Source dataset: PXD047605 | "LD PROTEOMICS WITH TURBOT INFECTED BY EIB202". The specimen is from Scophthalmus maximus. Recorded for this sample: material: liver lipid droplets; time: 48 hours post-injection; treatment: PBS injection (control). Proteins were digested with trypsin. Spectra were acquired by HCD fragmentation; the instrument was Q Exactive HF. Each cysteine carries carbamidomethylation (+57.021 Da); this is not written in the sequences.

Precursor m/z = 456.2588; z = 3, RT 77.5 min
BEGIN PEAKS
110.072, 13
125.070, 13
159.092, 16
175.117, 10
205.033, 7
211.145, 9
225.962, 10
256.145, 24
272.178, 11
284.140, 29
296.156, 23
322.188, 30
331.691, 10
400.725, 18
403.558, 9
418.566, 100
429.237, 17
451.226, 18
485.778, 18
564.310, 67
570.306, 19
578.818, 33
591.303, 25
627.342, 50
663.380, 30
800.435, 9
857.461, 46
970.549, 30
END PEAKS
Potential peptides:
#1 IPWLGHVLEFR, 99%
PTMs: none
Formula: C67H99N17O14
Theoretical neutral mass: 1365.7557 Da
Precursor error: -0.9 ppm
Share of listed intensity explained: 88%
Bonds covered: 10 of 10
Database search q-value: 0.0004
Precursor neutral mass: 1365.755 Da
Stretches of unproven order: none
Fragment ions:
| m/z | ion |
|---|---|
| 110.072 | imm. H |
| 159.092 | imm. W |
| 175.117 | y1 |
| 211.145 | b2 |
| 256.145 | internal PW-CO |
| 284.140 | internal PW |
| 322.188 | y2 |
| 400.725 | y6^2 |
| 418.566 | y10^3 |
| 429.237 | y7^2 |
| 451.226 | y3 |
| 485.778 | y8^2 |
| 564.310 | y4 |
| 570.306 | y9-NH3^2 |
| 578.818 | y9^2 |
| 591.303 | internal PWLGH |
| 627.342 | y10^2 |
| 663.380 | y5 |
| 800.435 | y6 |
| 857.461 | y7 |
| 970.549 | y8 |